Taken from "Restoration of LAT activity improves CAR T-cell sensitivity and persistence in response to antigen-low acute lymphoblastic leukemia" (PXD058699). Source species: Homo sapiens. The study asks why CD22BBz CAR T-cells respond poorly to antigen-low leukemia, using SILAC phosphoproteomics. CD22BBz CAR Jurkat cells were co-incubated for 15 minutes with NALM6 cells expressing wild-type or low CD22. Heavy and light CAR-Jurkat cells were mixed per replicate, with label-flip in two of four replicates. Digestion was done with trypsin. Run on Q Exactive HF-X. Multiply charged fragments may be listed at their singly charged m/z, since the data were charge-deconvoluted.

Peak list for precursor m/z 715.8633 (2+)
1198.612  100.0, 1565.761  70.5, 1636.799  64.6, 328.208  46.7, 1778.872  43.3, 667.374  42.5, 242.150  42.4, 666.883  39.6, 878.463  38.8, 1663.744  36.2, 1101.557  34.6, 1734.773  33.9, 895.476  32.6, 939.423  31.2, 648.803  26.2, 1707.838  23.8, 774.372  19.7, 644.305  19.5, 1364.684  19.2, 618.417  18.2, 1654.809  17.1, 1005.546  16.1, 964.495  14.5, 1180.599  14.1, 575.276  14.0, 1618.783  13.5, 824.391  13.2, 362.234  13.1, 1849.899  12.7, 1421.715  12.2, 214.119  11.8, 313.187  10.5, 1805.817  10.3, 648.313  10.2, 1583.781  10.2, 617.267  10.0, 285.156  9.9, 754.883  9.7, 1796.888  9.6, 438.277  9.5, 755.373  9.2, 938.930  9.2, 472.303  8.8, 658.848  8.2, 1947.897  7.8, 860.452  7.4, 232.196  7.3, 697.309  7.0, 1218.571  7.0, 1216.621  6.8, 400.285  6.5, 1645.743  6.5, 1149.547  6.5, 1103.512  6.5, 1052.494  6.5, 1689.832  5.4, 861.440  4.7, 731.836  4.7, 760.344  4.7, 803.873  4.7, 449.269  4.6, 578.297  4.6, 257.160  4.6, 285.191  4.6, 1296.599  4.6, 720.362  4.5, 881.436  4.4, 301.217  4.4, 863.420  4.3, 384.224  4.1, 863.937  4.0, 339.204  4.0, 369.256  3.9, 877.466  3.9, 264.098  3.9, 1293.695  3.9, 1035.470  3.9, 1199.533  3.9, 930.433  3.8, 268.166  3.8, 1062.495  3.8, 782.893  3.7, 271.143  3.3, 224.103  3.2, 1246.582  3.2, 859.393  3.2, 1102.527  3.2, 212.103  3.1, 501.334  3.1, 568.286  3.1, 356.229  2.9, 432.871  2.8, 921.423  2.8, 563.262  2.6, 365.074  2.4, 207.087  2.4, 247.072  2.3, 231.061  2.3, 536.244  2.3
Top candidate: K(+4)VHS(ph)PQQVDFR(+6)
Probability correct: 99%
Calculated mass: 1429.7112 Da; Error: +0.6 ppm; Explained intensity: 20%; Cleavages seen: 4 of 10; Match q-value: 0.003
Fragment matches: 232.196 -> b(2)+, 268.166 -> b(5)-H3PO4++, 328.208 -> y(2)+, 369.256 -> b(3)+, 438.277 -> b(4)-H3PO4+, 666.883 -> prec-H3PO4++, 667.374 -> prec-H3PO4++ isotope, 877.466 -> y(7)-H2O+, 895.476 -> y(7)+, 964.495 -> y(8)-H3PO4+, 1005.546 -> b(9)-H3PO4+, 1101.557 -> y(9)-H3PO4+, 1103.512 -> b(9)+, 1199.533 -> y(9)+